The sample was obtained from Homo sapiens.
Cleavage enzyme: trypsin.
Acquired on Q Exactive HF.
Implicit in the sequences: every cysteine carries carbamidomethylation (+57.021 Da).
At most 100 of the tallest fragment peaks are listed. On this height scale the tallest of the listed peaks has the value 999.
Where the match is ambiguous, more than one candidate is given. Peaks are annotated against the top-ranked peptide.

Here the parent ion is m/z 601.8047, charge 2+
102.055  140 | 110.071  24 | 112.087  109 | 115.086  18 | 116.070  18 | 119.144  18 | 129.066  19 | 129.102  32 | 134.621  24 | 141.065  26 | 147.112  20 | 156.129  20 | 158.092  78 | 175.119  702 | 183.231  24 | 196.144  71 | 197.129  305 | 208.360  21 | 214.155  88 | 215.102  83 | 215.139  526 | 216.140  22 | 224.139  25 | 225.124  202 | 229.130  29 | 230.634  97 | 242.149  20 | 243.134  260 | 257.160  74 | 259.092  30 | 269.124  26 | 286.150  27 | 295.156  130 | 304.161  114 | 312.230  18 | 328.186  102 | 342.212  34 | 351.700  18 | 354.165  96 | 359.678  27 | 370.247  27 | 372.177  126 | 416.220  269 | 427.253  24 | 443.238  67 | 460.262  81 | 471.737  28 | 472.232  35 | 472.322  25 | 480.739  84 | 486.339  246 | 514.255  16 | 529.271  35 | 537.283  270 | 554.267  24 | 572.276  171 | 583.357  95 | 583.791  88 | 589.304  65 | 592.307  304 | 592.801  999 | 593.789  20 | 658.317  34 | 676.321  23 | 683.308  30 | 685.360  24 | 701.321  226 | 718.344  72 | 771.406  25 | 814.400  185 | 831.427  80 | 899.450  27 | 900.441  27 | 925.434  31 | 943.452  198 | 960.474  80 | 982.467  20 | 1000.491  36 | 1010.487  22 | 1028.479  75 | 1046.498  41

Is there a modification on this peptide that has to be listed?
No, there is none to report.

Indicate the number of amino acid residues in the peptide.
Length: 9 residues.

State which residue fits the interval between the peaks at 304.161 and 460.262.
A gap of 156.101 fits arginine (R), residue mass 156.101.

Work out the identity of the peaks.
102.055 a1; 112.087 imm. R-NH3; 158.092 y1-NH3; 175.119 y1; 215.139 a2; 216.140 a2 iso1; 225.124 b2-H2O; 243.134 b2; 259.092 EE internal; 286.150 y2-H2O; 295.156 y4^2; 304.161 y2; 354.165 b3-H2O; 359.678 y5^2; 372.177 b3; 416.220 y6^2; 443.238 y3-NH3; 460.262 y3; 471.737 y7-H2O^2; 472.232 y7-NH3^2; 480.739 y7^2; 537.283 y8^2; 572.276 y4-NH3; 589.304 y4; 592.801 prec-H2O^2; 701.321 y5-NH3; 718.344 y5; 814.400 y6-NH3; 831.427 y6; 899.450 b7; 943.452 y7-NH3; 960.474 y7; 1000.491 a8; 1010.487 b8-H2O; 1028.479 b8

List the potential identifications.
- ELEIEERER (0.99)